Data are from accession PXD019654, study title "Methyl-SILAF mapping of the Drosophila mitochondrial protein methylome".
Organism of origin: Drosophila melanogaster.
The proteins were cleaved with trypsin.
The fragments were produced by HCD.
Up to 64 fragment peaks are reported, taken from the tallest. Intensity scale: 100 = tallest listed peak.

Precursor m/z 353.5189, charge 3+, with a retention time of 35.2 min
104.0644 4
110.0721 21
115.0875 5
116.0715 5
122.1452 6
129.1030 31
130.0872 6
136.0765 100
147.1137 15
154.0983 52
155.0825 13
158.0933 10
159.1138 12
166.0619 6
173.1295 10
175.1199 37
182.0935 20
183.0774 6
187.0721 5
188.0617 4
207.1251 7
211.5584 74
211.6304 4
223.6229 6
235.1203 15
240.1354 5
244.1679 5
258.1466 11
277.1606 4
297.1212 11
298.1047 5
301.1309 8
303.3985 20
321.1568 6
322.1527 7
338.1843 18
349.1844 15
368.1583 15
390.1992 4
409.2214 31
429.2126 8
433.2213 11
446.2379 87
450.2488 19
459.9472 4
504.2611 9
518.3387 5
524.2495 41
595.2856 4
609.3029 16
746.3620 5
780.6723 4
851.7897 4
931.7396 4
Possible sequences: {"KSPHYPSSR": 0.99}
Mods: none
Elemental formula: C46H71N15O14
Calculated monoisotopic mass: 1057.5305 Da
Error: +4.1 ppm
Cleavages seen: 5 of 8
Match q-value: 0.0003
Source protein: 26-29kD-proteinase (CtsK1, Q9V3U6)
Organism: Drosophila melanogaster
Neutral mass: 1057.535 Da
Residues whose order the peaks leave open: K1-P3
Fragment matches:
104.0644 4 unknown
110.0721 21 immonium H
115.0875 5 unknown
116.0715 5 unknown
122.1452 6 unknown
129.1030 31 unknown
130.0872 6 unknown
136.0765 100 immonium Y
147.1137 15 unknown
154.0983 52 unknown
155.0825 13 unknown
158.0933 10 y1-NH3
159.1138 12 unknown
166.0619 6 unknown
173.1295 10 unknown
175.1199 37 y1
182.0935 20 unknown
183.0774 6 unknown
187.0721 5 unknown
188.0617 4 unknown
207.1251 7 unknown
211.5584 74 unknown
211.6304 4 unknown
223.6229 6 y4^2
235.1203 15 unknown
240.1354 5 unknown
244.1679 5 unknown
258.1466 11 unknown
277.1606 4 unknown
297.1212 11 unknown
298.1047 5 unknown
301.1309 8 unknown
303.3985 20 unknown
321.1568 6 unknown
322.1527 7 int SPH
338.1843 18 unknown
349.1844 15 y3
368.1583 15 unknown
390.1992 4 b7-H2O^2
409.2214 31 unknown
429.2126 8 y4-NH3
433.2213 11 b4-NH3
446.2379 87 y4
450.2488 19 b4
459.9472 4 unknown
504.2611 9 unknown
518.3387 5 unknown
524.2495 41 unknown
595.2856 4 unknown
609.3029 16 y5
746.3620 5 y6
780.6723 4 unknown
851.7897 4 unknown
931.7396 4 unknown